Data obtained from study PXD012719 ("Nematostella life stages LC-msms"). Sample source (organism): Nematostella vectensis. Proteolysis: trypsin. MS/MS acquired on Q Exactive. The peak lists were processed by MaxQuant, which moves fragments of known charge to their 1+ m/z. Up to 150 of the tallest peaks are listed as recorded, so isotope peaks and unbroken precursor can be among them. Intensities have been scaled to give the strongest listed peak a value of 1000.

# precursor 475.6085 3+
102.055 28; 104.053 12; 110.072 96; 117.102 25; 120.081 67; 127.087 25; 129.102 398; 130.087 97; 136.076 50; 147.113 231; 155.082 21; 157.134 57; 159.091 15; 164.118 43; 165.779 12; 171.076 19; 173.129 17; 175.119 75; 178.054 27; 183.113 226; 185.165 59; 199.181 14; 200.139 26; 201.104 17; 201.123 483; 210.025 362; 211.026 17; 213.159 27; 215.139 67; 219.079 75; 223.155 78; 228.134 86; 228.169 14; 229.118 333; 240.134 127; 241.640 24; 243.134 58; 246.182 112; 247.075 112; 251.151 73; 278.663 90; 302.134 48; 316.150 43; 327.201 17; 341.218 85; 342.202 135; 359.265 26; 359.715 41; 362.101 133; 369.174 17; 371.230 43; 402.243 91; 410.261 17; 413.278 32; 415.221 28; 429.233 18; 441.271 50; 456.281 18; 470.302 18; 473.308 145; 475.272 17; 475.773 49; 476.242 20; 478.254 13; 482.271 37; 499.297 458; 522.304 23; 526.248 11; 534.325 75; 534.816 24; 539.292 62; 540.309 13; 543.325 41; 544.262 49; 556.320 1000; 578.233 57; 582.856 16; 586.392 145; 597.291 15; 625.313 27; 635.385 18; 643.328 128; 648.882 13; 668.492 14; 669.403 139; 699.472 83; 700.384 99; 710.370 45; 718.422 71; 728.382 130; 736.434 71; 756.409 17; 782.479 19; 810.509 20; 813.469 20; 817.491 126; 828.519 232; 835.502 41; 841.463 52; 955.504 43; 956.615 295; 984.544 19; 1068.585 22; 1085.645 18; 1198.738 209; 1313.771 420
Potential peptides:
1. LDIVSDLIGPNIR - 0.99
Mods: none | Calculated mass: 1423.8035 Da | Intensity explained: 36% | Cleavages seen: 9 of 12 | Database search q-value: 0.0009 | Protein match: Phytanoyl-CoA dioxygenase (NEMVEDRAFT_v1g238707, A7RJA0) | Neutral mass: 1423.804 Da | Peptide ends: one end was not made by the enzyme | Order not shown by the fragments: L1-D2, S5-D6, N11-I12
Labelled peaks:
175.119  y1
201.123  a2
229.118  b2
241.640  y4-NH3 2+
278.663  y5 2+
302.134  int. VSD
316.150  int. SDL
342.202  b3
402.243  y3
413.278  a4
429.233  int. SDLI
441.271  b4
482.271  y4-NH3
499.297  y4
539.292  y5-NH3
556.320  y5
625.313  b6-H2O
643.328  b6
669.403  y6
756.409  b7
782.479  y7
984.544  y9